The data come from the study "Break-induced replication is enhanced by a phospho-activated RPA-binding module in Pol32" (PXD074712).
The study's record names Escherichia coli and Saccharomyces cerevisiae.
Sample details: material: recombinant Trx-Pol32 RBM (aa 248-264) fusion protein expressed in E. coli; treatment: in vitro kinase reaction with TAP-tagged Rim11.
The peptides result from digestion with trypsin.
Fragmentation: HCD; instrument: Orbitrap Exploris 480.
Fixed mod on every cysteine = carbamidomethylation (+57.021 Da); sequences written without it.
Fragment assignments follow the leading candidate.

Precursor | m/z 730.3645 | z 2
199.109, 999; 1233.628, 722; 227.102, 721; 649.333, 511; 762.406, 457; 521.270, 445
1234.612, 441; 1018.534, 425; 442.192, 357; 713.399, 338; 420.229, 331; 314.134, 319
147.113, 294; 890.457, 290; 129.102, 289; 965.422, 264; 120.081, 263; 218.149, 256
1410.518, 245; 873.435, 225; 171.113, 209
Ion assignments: 129.102 y1-H2O | 147.113 y1 | 199.109 a2 | 218.149 y2 | 227.102 b2 | 314.134 b3 | 420.229 y4 | 442.192 b4 | 521.270 y5 | 649.333 y6 | 1018.534 y9 | 1233.628 y11
Candidate sequences:
1. PESQQQIQTMAAK (confidence 99%)
Mods: none
Formula: C60H102N18O22S
Mass error: +0.5 ppm
Matched intensity: 67%
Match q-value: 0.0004
From protein: Putative lipoprotein YfiB (yfiB, P07021)
Location: 65-77
Species: Escherichia coli
Observed mass: 1458.714 Da
Order taken from the database: P1-E2, Q5-I7, M10-A11